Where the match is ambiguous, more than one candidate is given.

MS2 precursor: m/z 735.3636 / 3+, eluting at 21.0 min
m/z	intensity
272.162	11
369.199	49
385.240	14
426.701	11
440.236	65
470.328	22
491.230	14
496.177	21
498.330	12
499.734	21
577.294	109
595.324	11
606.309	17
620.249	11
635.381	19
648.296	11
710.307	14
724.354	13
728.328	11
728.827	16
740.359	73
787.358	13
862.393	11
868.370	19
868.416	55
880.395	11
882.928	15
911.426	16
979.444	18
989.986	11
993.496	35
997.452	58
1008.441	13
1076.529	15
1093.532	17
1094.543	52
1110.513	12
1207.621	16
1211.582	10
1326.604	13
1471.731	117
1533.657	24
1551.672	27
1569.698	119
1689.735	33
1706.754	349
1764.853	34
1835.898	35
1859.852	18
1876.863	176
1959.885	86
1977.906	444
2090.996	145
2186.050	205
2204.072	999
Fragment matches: 369.199 (y3), 440.236 (y4), 577.294 (y5), 740.359 (y6), 868.416 (y7), 997.452 (y8), 1211.582 (y10), 1326.604 (y11), 728.328 (y12++), 1569.698 (y13), 1706.754 (y14), 1876.863 (y16), 1977.906 (y17), 2090.996 (y18), 385.240 (b4), 498.330 (b5), 635.381 (b6), 993.496 (b9), 1094.543 (b10), 1207.621 (b11), 1764.853 (b15), 882.928 (b15++), 1835.898 (b16), 979.444 (y8-H2O), 1093.532 (y9-NH3), 1551.672 (y13-H2O), 1689.735 (y14-NH3), 1859.852 (y16-NH3), 1959.885 (y17-H2O), 1076.529 (b10-H2O), 724.354 (b13-NH3++), 470.328 (a5), 2204.072 (prec), 496.177 (int(HNED)), 728.827 (y12++ M+1)
Likeliest peptide: LLTGIHNEDTIEQYHAHGR
Reliability: high
Formula: C95H146N30O31 | Error: -3.7 ppm | Intensity explained: 85% | Cleavages seen: 16 of 18 | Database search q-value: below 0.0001 | Protein: Argininosuccinate synthase (argG, Q8X9M0) | Position in protein: 307-325 | Stretches of unproven order: H17-R19

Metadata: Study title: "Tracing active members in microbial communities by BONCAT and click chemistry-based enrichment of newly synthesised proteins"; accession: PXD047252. Species in the dataset: Saccharomyces cerevisiae and Escherichia coli str. K-12 substr. W3110. The study develops a workflow to enrich newly synthesised proteins labelled by BONCAT (azidohomoalanine) using click chemistry and streptavidin affinity capture for metaproteomics. It was tested on a mixture of AHA-labelled E. coli shifted from glucose to lactose and unlabelled yeast. It was then applied to a laboratory biogas reactor community shifted from glucose to ethanol. Proteolysis was carried out with trypsin. The mass spectrometer was Bruker Daltonics timsTOF series.